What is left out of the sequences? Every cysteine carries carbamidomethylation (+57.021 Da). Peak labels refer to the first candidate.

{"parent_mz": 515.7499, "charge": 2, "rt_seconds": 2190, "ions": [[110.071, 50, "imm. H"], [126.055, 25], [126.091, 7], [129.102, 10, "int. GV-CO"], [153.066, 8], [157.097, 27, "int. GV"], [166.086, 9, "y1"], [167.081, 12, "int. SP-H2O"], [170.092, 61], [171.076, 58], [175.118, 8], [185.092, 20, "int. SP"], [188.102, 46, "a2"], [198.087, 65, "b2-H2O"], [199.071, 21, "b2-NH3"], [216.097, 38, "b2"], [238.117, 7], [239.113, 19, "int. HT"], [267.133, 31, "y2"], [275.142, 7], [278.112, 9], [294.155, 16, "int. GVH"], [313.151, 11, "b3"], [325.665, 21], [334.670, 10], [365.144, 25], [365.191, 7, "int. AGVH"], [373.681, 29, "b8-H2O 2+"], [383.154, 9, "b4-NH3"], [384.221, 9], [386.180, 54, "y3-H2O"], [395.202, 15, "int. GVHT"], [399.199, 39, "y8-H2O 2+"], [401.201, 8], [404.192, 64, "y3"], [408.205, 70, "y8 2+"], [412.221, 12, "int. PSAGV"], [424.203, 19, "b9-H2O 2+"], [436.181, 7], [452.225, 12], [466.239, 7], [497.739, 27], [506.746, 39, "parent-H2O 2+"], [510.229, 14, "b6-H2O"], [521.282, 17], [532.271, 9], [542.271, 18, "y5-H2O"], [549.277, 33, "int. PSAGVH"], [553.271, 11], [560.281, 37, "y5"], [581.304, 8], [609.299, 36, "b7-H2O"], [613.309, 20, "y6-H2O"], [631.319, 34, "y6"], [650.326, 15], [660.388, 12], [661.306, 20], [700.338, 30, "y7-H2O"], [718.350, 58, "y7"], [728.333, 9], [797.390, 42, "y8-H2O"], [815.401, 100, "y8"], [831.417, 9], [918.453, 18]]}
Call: QSPSAGVHTF
Estimated confidence: very high
Molecular formula: C45H67N13O15
Cleavages seen: 7 of 9
Source protein: WD and tetratricopeptide repeats protein 1 (WDTC1, Q8N5D0)
Protein positions: 226-235
Species: Homo sapiens
Precursor neutral mass: 1029.485 Da
Order taken from the database: Q1-S2, G6-V7

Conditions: The material is from Homo sapiens. Method used for fragmentation: HCD.